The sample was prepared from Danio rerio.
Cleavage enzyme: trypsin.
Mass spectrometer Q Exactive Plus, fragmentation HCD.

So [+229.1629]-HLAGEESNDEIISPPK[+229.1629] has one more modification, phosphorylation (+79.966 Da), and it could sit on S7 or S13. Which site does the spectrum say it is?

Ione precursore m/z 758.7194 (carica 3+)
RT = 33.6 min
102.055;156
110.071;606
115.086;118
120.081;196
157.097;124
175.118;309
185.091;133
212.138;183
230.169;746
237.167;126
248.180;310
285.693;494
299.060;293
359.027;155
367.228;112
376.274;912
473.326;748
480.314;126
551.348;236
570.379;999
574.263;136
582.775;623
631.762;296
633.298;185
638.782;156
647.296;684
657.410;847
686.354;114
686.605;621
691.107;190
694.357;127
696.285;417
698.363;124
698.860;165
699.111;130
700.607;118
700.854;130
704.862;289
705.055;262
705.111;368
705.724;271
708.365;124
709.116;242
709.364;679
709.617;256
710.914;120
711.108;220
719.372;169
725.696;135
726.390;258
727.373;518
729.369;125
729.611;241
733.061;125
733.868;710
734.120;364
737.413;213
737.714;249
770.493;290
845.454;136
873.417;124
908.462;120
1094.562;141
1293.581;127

Agreement with b9(2+) at 631.762, y4 at 657.410 and b10(2+) at 696.285 is found for S7 but not for S13. The site is S7, and the peptide is written [+229.1629]-HLAGEES[+79.9663]NDEIISPPK[+229.1629].

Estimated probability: 99%
Annotation:
376.274,y1
473.326,y2
237.167,y2(2+)
570.379,y3
285.693,y3(2+)
657.410,y4
770.493,y5
367.228,b1
480.314,b2
551.348,b3
737.413,b5
631.762,b9(2+)
696.285,b10(2+)
582.775,b9-98(2+)
1293.581,b10-98
647.296,b10-98(2+)
157.097,SP-28 internal
185.091,SP internal
102.055,immonium E
110.071,immonium H
230.169,cleaved tag